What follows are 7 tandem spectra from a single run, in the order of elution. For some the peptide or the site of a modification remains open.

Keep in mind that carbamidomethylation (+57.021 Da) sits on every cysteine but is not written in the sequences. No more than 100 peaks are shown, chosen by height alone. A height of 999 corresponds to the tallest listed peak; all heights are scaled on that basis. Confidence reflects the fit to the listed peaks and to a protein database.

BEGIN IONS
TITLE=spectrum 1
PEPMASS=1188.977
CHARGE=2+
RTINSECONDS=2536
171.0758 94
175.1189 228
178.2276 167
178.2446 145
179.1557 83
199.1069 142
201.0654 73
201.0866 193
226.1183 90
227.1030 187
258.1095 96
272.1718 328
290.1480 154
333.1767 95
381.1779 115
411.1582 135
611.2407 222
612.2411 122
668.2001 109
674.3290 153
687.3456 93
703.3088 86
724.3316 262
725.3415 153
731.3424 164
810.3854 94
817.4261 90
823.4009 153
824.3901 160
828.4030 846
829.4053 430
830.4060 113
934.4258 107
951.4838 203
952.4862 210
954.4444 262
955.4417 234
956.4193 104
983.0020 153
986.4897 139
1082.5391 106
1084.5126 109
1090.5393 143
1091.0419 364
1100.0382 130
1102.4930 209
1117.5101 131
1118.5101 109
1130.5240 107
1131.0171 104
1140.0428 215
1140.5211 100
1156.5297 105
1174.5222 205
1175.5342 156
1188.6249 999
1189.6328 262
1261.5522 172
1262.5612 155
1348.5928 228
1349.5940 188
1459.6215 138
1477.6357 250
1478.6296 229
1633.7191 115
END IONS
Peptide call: AEENNSGVESSGYGS(+79.97)PGPTWDR at M+1 (prob. 90%)
PTMs: phosphorylation on S15
Chemical formula: C95H139N28O42P
Bond coverage: 6 of 21
Protein match: ATP-dependent RNA helicase A (Dhx9, O70133)
Neutral mass: 2375.939 Da (M+1 peak)
Ions assigned:
mz,ion
175.1189,y1
290.1480,y2
674.3290,y5
731.3424,y6
828.4030,y7
201.0866,b2
810.3854,y7-18
954.4444,y9-98
1117.5101,y10-98
1174.5222,y11-98
1261.5522,y12-98
1348.5928,y13-98
1477.6357,y14-98
1633.7191,y16-98
829.4053,y7 isotope
830.4060,y7 2nd isotope
955.4417,y9-98 isotope
1118.5101,y10-98 isotope
1175.5342,y11-98 isotope
1262.5612,y12-98 isotope
1349.5940,y13-98 isotope
1478.6296,y14-98 isotope

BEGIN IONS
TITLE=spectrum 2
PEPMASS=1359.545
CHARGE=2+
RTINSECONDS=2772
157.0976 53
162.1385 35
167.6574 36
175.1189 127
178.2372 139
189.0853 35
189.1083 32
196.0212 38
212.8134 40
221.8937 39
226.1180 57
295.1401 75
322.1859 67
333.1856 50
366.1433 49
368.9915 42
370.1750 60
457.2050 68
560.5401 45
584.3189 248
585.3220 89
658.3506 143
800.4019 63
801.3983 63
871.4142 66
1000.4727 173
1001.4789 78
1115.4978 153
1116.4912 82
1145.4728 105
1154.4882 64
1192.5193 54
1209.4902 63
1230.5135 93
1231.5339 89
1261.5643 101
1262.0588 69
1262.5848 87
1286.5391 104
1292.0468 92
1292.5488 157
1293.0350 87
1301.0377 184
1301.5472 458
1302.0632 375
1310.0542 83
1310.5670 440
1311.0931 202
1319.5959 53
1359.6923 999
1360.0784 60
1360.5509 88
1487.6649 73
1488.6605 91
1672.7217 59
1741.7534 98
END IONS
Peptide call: SPQGSSESTS(+79.97)SDKEDDEATDYVFR at M+1 (prob. 20%) / SPQGSSESTSS(+79.97)DKEDDEATDYVFR at M+1 (prob. 20%) / SPQGSSES(+79.97)TSSDKEDDEATDYVFR at M+1 (prob. 20%) / SPQGSS(+79.97)ESTSSDKEDDEATDYVFR at M+1 (prob. 15%)
The fragments leave the site open.
Neutral mass: 2717.075 Da (M+1 peak)
Ions assigned (top candidate):
mz,ion
175.1189,y1
322.1859,y2
584.3189,y4
800.4019,y6
1000.4727,y8
1115.4978,y9
1230.5135,y10
1487.6649,y12
370.1750,b4
457.2050,b5
295.1401,b3-18
157.0976,a2
1310.0542,prec-98^2
585.3220,y4 isotope
801.3983,y6 isotope
1001.4789,y8 isotope
1310.5670,prec-98^2 isotope
1488.6605,y12 isotope

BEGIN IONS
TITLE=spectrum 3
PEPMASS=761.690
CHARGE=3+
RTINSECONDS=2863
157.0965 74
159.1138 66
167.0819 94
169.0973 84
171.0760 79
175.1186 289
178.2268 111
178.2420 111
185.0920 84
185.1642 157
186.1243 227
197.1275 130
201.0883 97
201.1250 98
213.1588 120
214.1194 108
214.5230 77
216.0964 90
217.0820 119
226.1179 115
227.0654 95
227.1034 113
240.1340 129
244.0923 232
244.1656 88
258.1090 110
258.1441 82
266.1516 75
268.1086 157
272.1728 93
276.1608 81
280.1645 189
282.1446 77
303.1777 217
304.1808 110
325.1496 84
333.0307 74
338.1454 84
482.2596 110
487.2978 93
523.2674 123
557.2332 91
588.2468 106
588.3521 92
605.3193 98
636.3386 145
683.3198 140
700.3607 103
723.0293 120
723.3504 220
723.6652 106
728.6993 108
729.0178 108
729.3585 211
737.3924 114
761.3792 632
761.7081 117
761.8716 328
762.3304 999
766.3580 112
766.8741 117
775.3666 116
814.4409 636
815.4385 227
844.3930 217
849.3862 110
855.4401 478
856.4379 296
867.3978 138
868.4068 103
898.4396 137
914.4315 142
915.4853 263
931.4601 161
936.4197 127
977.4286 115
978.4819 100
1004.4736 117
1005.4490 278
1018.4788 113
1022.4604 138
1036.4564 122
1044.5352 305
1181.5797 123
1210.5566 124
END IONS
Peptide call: GSGLAHLPS(+79.97)SN(+0.98)HETPEATLAGR (prob. 70%) / GSGLAHLPS(+79.97)SNHETPEATLAGR at M+1 (prob. 10%) / GSGLAHLPSS(+79.97)NHETPEATLAGR at M+1 (prob. 10%)
Protein match: Centrosomal protein of 170 kDa protein B (Cep170b, Q80U49)
Neutral mass: 2282.048 Da
Ions assigned (top candidate):
mz,ion
175.1186,y1
303.1777,y3
588.3521,y6
814.4409,y8
915.4853,y9
1044.5352,y10
1181.5797,y11
523.2674,b6
636.3386,b7
700.3607,y7-17
683.3198,y13-18^2
775.3666,y15-98^2
1004.4736,b11-98
729.0178,prec-98^3
240.1340,int. SGL-18
258.1441,int. SGL
729.3585,prec-98^3 isotope
815.4385,y8 isotope

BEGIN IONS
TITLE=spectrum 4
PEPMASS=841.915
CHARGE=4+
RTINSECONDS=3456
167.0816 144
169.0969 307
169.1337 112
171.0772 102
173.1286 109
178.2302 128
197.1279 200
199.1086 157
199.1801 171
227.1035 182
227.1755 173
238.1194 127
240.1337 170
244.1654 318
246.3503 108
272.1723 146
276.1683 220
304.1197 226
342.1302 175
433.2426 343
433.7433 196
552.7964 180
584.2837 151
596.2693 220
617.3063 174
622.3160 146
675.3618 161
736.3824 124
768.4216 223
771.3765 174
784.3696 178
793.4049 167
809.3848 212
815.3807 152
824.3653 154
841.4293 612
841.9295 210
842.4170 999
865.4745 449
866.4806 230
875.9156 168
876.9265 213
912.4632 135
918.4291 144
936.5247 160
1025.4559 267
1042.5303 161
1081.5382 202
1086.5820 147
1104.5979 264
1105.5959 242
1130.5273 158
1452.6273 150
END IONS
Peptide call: LPEDDEPPARPPAPAGAS(+79.97)PLAEPAAPPSTPAAPK at M+2 (prob. 60%)
Neutral mass: 3363.631 Da (M+2 peak)
Ions assigned:
mz,ion
244.1654,y2
768.4216,y8
865.4745,y9
433.2426,y9^2
936.5247,y10
1104.5979,y12
552.7964,y12^2
876.9265,y18^2
1086.5820,y12-18
875.9156,b18-98^2
240.1337,int. APA
342.1302,int. PED
433.7433,y9^2 isotope
866.4806,y9 isotope
1105.5959,y12 isotope

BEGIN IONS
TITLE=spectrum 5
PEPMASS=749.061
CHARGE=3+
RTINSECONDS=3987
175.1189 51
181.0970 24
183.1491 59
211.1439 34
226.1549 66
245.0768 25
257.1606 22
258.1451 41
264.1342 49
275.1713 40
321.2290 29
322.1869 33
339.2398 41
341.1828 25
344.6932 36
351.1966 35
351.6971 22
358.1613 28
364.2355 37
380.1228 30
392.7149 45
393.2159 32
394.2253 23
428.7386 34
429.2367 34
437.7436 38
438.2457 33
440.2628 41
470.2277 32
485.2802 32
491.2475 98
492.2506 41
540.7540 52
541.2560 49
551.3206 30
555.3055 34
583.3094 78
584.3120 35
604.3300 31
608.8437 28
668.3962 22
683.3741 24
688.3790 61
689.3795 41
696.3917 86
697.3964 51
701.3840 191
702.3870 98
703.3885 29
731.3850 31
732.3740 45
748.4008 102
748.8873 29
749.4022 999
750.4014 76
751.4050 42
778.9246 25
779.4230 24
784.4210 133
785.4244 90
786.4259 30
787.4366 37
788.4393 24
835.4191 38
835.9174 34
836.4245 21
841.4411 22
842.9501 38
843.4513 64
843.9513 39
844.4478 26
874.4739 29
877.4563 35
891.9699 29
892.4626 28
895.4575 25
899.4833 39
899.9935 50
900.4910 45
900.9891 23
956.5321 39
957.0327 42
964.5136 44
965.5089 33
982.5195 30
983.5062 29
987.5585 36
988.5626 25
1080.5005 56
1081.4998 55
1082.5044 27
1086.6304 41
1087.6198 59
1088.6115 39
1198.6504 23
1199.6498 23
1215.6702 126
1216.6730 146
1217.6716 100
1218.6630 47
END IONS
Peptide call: no reliable match
Neutral mass: 2244.161 Da

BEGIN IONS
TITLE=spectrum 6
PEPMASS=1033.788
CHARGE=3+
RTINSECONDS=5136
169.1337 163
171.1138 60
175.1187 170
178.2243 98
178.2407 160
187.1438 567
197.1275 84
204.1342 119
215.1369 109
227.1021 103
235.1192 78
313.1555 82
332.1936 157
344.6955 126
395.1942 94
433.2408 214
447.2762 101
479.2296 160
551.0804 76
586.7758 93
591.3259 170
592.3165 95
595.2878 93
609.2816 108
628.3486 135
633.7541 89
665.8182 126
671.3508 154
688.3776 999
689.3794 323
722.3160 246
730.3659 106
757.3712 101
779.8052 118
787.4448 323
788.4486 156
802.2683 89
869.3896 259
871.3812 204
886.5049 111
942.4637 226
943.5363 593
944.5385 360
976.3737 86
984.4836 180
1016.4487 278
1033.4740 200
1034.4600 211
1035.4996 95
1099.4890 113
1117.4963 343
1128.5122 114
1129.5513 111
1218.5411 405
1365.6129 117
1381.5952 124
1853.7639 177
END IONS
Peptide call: S(+79.97)QRISDSDIS(+79.97)DYEVDDGIGVVPPVGYR at M+1 (prob. 35%) / SQRIS(+79.97)DSDIS(+79.97)DYEVDDGIGVVPPVGYR at M+1 (prob. 25%) / SQRISDS(+79.97)DIS(+79.97)DYEVDDGIGVVPPVGYR at M+1 (prob. 25%)
The fragments leave the site open.
Neutral mass: 3098.342 Da (M+1 peak)
Ions assigned (top candidate):
mz,ion
175.1187,y1
591.3259,y5
688.3776,y6
344.6955,y6^2
787.4448,y7
886.5049,y8
943.5363,y9
671.3508,y6-17
871.3812,b8-98
984.4836,b9-98
633.7541,b11-98^2
779.8052,b13-98^2
689.3794,y6 isotope
788.4486,y7 isotope
944.5385,y9 isotope

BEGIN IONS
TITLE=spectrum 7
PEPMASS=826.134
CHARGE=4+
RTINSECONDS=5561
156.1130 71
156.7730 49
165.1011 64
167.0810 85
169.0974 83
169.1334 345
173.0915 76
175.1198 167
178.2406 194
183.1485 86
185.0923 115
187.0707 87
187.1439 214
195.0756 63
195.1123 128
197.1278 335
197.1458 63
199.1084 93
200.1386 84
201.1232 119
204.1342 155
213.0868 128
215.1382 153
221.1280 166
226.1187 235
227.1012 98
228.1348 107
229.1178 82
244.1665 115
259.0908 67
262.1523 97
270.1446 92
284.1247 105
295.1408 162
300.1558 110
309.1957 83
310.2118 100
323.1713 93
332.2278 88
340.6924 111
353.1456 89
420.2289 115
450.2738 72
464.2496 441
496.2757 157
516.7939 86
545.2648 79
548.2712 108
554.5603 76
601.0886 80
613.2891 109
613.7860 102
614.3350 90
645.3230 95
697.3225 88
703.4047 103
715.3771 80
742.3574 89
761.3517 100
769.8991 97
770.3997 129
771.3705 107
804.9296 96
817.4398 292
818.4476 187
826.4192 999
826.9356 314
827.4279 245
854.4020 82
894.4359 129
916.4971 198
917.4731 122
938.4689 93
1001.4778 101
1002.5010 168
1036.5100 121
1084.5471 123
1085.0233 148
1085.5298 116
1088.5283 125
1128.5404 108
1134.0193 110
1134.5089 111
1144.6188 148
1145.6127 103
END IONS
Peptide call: ADLPVITIDPAS(+79.97)PQS(+79.97)PES(+79.97)VDLVNEELKGK (prob. 55%) / ADLPVIT(+79.97)IDPASPQS(+79.97)PES(+79.97)VDLVNEELKGK (prob. 10%) / ADLPVIT(+79.97)IDPAS(+79.97)PQS(+79.97)PESVDLVNEELKGK (prob. 10%) / ADLPVIT(+79.97)IDPAS(+79.97)PQSPES(+79.97)VDLVNEELKGK (prob. 5%)
The fragments leave the site open.
Protein match: Sodium/hydrogen exchanger 1 (Slc9a1, Q61165)
Neutral mass: 3300.507 Da
Ions assigned (top candidate):
mz,ion
204.1342,y2
332.2278,y3
703.4047,y6
817.4398,y7
1144.6188,y10
187.0707,b2
300.1558,b3
496.2757,b5
769.8991,y14-98^2
770.3997,y14-98^2 isotope
818.4476,y7 isotope
1145.6127,y10 isotope

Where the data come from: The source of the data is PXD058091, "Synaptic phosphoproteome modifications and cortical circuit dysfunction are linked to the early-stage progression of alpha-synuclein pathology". Species of origin: Mus musculus. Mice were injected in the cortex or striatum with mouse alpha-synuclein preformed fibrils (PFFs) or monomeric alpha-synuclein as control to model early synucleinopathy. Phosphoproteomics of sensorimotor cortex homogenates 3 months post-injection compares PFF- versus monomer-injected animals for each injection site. Conditions of this sample: strain: C57; material: sensorimotor cortex homogenate; treatment: alpha-synuclein preformed fibrils; time: 3 months post-injection; extract: phosphopeptide enrichment (PolyMAC). Enzyme: trypsin. Tandem mass spectra were obtained on Orbitrap Fusion Lumos by means of HCD fragmentation.